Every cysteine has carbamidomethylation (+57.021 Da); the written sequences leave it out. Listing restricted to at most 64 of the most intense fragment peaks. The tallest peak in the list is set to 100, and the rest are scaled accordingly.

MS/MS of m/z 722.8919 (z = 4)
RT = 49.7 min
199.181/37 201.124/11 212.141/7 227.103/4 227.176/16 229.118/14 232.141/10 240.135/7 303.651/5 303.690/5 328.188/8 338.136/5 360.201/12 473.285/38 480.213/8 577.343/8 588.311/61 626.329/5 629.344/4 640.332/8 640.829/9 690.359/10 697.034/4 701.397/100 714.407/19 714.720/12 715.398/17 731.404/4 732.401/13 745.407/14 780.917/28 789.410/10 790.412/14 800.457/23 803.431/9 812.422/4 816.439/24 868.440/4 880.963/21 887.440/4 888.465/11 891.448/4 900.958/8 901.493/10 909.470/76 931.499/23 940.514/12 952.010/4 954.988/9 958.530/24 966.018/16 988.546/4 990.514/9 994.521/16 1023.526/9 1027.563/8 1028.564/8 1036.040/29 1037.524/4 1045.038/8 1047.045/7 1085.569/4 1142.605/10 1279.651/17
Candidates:
- YRDLLAAQPNHPLAAEGLGTVLDLQGR 99%
Mods: none; Molecular formula: C127H206N38O39; Matched intensity: 79%; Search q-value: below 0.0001; Neutral mass: 2887.538 Da
Peaks accounted for: 701.397 (y(6)) | 909.470 (b(17)(2+)) | 588.311 (y(5)) | 473.285 (y(4)) | 199.181 (int(LL-28)) | 1036.040 (b(20)-18(2+)) | 780.917 (b(14)(2+)) | 958.530 (y(9)) | 816.439 (b(15)(2+)) | 800.457 (y(7)) | 931.499 (b(8)) | 880.963 (b(16)(2+)) | 714.407 (b(6)-18) | 1279.651 (b(11)) | 994.521 (b(19)(2+)) | 966.018 (b(18)(2+)) | 227.176 (int(LL)) | 745.407 (b(13)(2+)) | 229.118 (int(DL)) | 732.401 (b(6)) | 360.201 (y(3)) | 940.514 (y(9)-18) | 201.124 (int(TV)) | 901.493 (y(8)) | 1142.605 (b(10)) | 232.141 (y(2)) | 640.829 (b(11)(2+) iso1) | 803.431 (b(7)) | 640.332 (b(11)(2+)) | 900.958 (b(17)-17(2+)) | 1028.564 (b(9)) | 1045.038 (b(20)(2+)) | 328.188 (int(VLD)) | 1085.569 (b(21)-18(2+)) | 629.344 (y(12)(2+)) | 697.034 (b(20)(3+))

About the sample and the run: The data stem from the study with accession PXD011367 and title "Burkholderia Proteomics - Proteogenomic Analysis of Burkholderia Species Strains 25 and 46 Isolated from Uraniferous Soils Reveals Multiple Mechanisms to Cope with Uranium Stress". Material from Burkholderia sp. H5.7(2011) was analysed. Cell pellets lysed in SDS buffer with freeze-thaw and bead beating; SDS-PAGE lanes cut into four sections, in-gel trypsin digestion; nanoLC C18 60 min gradient, Q Exactive HF data-dependent MS/MS; three technical replicates. Sample details: strain: SRS-46; genome: SAMN08567954; material: cells; treatment: untreated (no uranium); dose: 0 µM uranium; time: 1 day; medium: 4 M medium with 0.04% yeast extract. Digestion of the proteins employed trypsin.